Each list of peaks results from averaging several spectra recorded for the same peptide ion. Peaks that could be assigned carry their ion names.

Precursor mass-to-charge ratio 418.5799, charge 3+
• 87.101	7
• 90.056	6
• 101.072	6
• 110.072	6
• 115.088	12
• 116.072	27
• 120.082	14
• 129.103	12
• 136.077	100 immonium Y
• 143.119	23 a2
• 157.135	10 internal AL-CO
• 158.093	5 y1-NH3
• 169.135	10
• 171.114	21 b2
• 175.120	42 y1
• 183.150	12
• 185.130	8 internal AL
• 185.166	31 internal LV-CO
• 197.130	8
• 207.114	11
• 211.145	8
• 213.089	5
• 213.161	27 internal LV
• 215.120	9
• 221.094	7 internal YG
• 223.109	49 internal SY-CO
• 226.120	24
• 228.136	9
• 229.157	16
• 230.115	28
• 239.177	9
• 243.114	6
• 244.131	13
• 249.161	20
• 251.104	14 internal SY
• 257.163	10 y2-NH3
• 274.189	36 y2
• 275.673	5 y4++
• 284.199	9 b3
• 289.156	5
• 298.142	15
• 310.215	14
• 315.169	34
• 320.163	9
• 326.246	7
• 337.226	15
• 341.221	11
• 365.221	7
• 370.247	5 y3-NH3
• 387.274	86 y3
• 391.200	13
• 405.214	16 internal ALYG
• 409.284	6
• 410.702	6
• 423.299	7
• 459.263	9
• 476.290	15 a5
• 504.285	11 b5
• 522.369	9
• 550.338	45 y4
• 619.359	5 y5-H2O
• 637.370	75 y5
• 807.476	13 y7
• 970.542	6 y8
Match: VALYGISYLVR (almost certain)
Calculated monoisotopic mass: 1252.7180 Da | Explained intensity: 60% | Cleavages seen: 9 of 10 | Order not fixed by the main ion series: V1-A2

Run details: The sample originates from Escherichia coli. The method of fragmentation was HCD.